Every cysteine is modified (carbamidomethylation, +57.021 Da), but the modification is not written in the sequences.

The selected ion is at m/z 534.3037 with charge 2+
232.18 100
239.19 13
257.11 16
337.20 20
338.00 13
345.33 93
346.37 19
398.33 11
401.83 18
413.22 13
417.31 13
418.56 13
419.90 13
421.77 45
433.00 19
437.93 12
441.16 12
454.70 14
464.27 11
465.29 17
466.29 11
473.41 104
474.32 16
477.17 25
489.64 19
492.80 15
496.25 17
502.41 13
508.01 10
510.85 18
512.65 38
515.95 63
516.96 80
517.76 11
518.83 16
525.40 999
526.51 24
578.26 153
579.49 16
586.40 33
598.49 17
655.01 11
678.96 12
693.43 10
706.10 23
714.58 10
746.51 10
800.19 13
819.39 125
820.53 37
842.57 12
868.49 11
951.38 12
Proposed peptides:
- QPQQLQIGR: 0.99
Elemental formula: C45H78N16O14; Monoisotopic mass: 1066.5883 Da; Explained intensity: 70%; Source protein: RNA-binding protein, putative (Tb09.211.0560, Q38EA2); Position in protein: 55-63; Protein's organism: Trypanosoma brucei; Observed mass: 1066.593 Da
Identified fragments: y2 232.18; y3 345.33; y4 473.41; y5 586.40; y7(2+) 421.77; b3-NH3 337.20; b5-NH3 578.26; b7-NH3 819.39; prec-H2O(2+) 525.40; y4+i 474.32; b7-NH3+i 820.53

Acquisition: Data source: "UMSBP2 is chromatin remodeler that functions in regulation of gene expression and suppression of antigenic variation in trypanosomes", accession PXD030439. Species: Trypanosoma brucei. The digest was prepared with trypsin. Spectra were acquired by CID fragmentation; the instrument was LTQ Orbitrap. Fragment tolerance: 0.5 m/z.